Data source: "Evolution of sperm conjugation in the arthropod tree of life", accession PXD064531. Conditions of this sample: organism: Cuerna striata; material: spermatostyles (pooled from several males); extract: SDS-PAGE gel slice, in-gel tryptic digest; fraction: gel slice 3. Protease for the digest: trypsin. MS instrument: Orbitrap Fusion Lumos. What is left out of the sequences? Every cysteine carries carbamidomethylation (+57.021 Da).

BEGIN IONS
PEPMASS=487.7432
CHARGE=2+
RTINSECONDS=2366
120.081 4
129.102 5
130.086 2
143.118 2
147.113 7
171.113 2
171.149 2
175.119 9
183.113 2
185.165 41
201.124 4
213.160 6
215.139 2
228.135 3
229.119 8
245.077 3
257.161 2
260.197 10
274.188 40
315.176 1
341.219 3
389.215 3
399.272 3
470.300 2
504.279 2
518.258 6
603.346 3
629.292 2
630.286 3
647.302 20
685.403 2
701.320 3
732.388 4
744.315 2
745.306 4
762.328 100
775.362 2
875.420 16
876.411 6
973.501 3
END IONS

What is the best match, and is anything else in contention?
VIDEEDVR
Match probability: 0.99

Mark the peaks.
- y1, 175.12
- y2, 274.19
- y3, 389.22
- y4, 518.26
- y5, 647.30
- y6, 762.33
- y7, 875.42
- b2, 213.16
- y2-NH3, 257.16
- y5-H2O, 629.29
- y6-H2O, 744.32
- y6-NH3, 745.31
- a2, 185.17
- internal-ID-CO, 201.12
- internal-ID, 229.12
- internal-DE, 245.08

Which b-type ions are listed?
b2.

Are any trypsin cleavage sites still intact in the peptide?
No.

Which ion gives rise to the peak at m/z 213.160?
The ion observed at m/z 213.160 is b2. It represents the first 2 residues (VI), charge 1+.

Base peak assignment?
The peak at m/z 762.328 is y6: the last 6 residues (DEEDVR), charge 1+.